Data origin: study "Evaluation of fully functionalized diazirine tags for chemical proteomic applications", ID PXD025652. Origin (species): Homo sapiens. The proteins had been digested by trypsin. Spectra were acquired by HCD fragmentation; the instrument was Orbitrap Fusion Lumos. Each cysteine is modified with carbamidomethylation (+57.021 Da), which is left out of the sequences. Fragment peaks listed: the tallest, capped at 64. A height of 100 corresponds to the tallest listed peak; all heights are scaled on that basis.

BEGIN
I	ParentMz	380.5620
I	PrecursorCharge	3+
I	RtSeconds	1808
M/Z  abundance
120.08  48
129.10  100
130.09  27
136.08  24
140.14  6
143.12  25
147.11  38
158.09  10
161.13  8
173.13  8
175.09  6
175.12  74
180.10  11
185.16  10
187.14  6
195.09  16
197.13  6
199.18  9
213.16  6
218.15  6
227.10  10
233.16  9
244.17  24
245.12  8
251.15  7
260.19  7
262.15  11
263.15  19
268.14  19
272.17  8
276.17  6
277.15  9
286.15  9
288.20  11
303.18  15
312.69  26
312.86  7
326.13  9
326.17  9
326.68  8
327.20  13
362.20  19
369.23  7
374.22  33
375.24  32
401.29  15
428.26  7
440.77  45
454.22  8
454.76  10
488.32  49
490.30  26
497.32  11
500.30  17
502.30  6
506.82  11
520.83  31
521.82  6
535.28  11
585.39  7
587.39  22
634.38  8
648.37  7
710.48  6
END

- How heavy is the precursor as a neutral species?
  Applying (m/z − 1.00728) × 3 yields 1138.664 Da.

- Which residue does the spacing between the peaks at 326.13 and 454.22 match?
  Peak-to-peak difference 128.09; matches lysine (K), residue mass 128.09.

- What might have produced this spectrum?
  {"HGMKVVLISR": "secure"}

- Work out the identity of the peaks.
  {"175.12": "y_1", "262.15": "y_2", "375.24": "y_3", "488.32": "y_4", "587.39": "y_5", "195.09": "b_2", "326.13": "b_3", "454.22": "b_4", "277.15": "b_5++", "326.68": "b_6++", "158.09": "y_1-NH3", "245.12": "y_2-NH3", "535.28": "b_5-H2O", "268.14": "b_5-H2O++", "374.22": "b_7-H2O++"}

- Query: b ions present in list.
  b2, b3, b4, b5 and b6.